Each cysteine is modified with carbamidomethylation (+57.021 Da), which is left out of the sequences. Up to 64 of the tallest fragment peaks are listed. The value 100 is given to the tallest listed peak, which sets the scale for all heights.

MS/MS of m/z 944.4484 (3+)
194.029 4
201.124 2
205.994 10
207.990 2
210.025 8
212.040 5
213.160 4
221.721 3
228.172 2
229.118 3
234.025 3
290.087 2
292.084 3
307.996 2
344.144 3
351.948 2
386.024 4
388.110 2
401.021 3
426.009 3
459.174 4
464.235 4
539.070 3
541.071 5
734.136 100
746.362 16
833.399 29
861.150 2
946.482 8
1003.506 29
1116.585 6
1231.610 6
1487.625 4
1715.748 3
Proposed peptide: IVKPEESETDEDDLDLGISPNATSEK [good, 90%]
Mods: none | Cleavages seen: 9 of 25 | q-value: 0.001 | Measured neutral mass: 2830.323 Da
Assigned peaks: 213.160 is b2, 344.144 is internal-DDL, 459.174 is internal-DDLD, 464.235 is y4, 746.362 is y7, 833.399 is y8, 946.482 is y9, 1003.506 is y10, 1116.585 is y11, 1231.610 is y12, 1487.625 is b13, 1715.748 is b15

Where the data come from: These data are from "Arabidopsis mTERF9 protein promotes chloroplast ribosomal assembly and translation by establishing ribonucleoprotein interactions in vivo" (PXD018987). This sample is of Arabidopsis thaliana origin. Digest: trypsin. The peptides were measured on Q Exactive.